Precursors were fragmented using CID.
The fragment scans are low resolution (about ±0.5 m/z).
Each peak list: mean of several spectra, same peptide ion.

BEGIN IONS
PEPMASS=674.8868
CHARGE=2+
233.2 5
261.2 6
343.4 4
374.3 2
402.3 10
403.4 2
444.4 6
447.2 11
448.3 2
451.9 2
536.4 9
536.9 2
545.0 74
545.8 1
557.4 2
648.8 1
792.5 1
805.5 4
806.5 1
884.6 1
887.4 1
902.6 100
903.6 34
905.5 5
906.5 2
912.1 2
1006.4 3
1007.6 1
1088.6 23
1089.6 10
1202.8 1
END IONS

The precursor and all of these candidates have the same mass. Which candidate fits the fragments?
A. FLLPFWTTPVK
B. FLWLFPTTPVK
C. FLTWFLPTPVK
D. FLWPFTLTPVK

Option D. Matching b and y ions: 9 for A, 11 for B, 8 for C and 15 for D.

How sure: very strong
Interpreted peaks: 343.4 y3 | 444.4 y4 | 805.5 y7 | 902.6 y8 | 451.9 y8^2+ | 1088.6 y9 | 545.0 y9^2+ | 261.2 b2 | 447.2 b3 | 792.5 b6 | 905.5 b7 | 1006.4 b8 | 884.6 y8-18 | 233.2 a2 | 448.3 b3 M+1 | 806.5 y7 M+1 | 903.6 y8 M+1 | 906.5 b7 M+1 | 1007.6 b8 M+1 | 1089.6 y9 M+1